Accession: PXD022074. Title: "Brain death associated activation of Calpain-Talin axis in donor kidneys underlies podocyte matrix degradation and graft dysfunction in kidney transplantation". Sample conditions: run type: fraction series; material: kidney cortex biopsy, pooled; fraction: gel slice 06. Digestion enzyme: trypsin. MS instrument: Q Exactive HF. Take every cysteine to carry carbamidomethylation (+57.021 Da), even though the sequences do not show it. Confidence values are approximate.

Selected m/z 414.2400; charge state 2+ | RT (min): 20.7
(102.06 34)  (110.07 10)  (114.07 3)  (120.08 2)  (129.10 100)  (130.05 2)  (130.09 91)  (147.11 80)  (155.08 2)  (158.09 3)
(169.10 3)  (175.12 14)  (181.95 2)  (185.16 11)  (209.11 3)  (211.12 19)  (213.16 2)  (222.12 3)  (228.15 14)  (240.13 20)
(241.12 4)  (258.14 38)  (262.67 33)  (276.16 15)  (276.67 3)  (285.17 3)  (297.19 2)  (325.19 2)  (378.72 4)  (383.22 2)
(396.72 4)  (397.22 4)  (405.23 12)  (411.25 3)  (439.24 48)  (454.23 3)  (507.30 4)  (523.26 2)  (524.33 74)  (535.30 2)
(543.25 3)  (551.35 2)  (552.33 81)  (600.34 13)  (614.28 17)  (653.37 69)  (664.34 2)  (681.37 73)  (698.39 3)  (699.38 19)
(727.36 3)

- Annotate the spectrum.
  129.10 y1-H2O; 130.09 y1-NH3; 552.33 b6; 147.11 y1; 524.33 a6; 681.37 b7; 653.37 a7; 439.24 b5; 258.14 y2-H2O; 102.06 E immonium; 211.12 b2-NH3; 276.16 y2; 228.15 b2; 600.34 y6; 405.23 parent-H2O²⁺; 378.72 y7²⁺; 411.25 a5; 285.17 b3; 276.67 b6²⁺; 664.34 b7-NH3; 155.08 GP internal; 535.30 b6-NH3; 325.19 GPGL internal

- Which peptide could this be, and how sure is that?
  ARGPGLEK, secure

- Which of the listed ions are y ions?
  y1, y2, y6 and y7.